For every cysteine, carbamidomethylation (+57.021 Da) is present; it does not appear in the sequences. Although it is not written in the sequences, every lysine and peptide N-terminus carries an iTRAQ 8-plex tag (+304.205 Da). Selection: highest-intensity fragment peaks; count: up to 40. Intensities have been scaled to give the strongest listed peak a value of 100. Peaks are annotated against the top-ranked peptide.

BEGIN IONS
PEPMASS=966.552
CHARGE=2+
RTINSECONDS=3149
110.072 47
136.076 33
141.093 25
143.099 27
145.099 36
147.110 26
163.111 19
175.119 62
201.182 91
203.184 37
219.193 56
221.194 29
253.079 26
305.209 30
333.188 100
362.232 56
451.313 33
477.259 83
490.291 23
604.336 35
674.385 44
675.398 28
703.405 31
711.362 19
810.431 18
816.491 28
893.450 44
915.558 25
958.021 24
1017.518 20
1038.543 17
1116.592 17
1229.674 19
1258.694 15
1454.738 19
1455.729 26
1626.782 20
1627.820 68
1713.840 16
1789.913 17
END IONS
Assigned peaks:
175.119	y1
333.188	y3
674.385	y6
1017.518	y9
1116.592	y10
1229.674	y11
362.232	b1
490.291	b2
604.336	b3
703.405	b4
816.491	b5
915.558	b6
1258.694	b9
958.021	parent-NH3^2+
Match: GQNVLVVEDIIDTGR (probable)
PTMs: only the fixed ones | Chemical formula: C76[13C]7H142N23[15N]O28 | Monoisotopic mass: 1931.0631 Da | Intensity explained: 36% | Bond coverage: 9 of 14 | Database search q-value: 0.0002 | Protein's organism: Penaeus vannamei | Measured neutral mass: 1931.089 Da

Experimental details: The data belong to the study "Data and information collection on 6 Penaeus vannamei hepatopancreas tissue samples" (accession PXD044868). Taxonomy: Penaeus vannamei. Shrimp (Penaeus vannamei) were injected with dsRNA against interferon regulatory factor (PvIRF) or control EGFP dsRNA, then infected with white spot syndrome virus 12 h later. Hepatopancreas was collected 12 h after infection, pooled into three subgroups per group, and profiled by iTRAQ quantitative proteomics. Recorded for this sample: material: hepatopancreas; treatment: white spot syndrome virus infection; time: 12 h post infection. The proteins had been digested by trypsin. Acquisition was done on Q Exactive HF.